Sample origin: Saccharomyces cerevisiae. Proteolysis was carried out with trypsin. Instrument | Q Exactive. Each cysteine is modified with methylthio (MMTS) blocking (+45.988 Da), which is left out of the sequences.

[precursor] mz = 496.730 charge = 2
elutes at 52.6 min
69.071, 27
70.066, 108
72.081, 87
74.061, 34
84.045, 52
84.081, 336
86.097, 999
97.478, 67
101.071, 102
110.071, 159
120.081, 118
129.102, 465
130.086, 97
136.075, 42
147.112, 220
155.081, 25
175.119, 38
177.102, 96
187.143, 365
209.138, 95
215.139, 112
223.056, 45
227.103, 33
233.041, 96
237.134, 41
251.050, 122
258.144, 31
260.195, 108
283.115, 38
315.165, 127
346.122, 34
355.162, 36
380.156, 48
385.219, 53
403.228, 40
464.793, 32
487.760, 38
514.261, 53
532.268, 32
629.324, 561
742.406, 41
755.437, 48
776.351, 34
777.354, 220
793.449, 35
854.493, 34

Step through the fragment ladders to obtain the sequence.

From precursor m/z 496.730 and charge 2+, the neutral mass comes to 991.445 Da.

y series (read from the C-terminus; start 19.018, water plus a proton):
y1 147.112: +128.094 = K
y3 403.228: +256.116 = a gap consistent with Q + Q
y4 532.268: +129.040 = E
y5 629.324: +97.056 = P
y6 742.406: +113.082 = L/I
MH+ exceeds the last y ion by 250.05, corresponding to a gap (could be C(+45.99) + T, in either order)

Together the steps give [250.05 Da]LPE[256.116 Da]K, with each open stretch written as its mass. L = Leu or Ile.

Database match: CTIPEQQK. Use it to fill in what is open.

Gap 250.05 -> C[Methylthio]T (250.045)
Gap 256.116 -> QQ (256.117)
Calculated mass 991.447 Da; observed 991.445 Da.

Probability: 99%
Annotated peaks: y1 +K (147.112) | y3 +QQ (403.228) | y4 +E (532.268) | y5 +P (629.324) | y5^2+ (315.165) | y6 +I (742.406) | b2 +CT (251.050) | y1-18 (129.102) | y1-17 (130.086) | y2-17 (258.144) | y3-18 (385.219) | y4-18 (514.261) | b2-18 (233.041) | b3-18 (346.122) | a2 (223.056) | internal TI-28 (187.143) | internal TI (215.139) | internal PE (227.103) | internal PEQ (355.162) | immonium P (70.066) | immonium T (74.061) | immonium E-18 (84.045) | immonium K-17 (84.081) | immonium L/I (86.097) | immonium Q (101.071)